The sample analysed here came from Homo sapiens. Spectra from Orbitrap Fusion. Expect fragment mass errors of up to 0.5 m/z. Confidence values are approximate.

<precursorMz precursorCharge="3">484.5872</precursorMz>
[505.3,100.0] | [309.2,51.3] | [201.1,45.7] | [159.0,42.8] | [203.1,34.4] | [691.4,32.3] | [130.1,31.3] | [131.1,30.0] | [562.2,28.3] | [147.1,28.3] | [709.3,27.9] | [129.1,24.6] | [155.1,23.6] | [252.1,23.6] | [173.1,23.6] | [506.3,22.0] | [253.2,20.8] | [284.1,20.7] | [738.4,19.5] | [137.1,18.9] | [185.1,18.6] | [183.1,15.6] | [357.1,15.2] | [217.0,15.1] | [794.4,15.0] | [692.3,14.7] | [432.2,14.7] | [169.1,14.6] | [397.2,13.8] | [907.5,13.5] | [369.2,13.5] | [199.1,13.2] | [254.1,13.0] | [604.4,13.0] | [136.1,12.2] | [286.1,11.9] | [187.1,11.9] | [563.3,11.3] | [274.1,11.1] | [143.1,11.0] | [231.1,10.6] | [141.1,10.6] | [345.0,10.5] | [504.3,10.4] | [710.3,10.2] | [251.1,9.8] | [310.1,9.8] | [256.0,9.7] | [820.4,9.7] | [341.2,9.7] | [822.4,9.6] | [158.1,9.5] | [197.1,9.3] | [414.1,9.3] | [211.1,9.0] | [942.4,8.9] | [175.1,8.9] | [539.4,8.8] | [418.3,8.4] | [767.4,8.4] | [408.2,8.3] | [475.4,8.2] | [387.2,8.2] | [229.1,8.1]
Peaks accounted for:
505.3	y5
309.2	y3
159.0	b2
691.4	y7
155.1	y1
252.1	y2
506.3	y5 13C
137.1	y1-18
692.3	y7 13C
432.2	b5
907.5	y9
604.4	y6
141.1	b2-18
345.0	b4
820.4	y8
414.1	b5-18
408.2	y4
Putative peptide: SAADSISESVPVGPK(+8)
Estimated confidence: secure, 99%
PTMs: a heavy SILAC label on K15 | Mass error: +0.2 ppm | Explained intensity: 37% | From protein: Ubiquitin carboxyl-terminal hydrolase 5 (USP5, P45974) | Taxon: Homo sapiens | Measured neutral mass: 1450.740 Da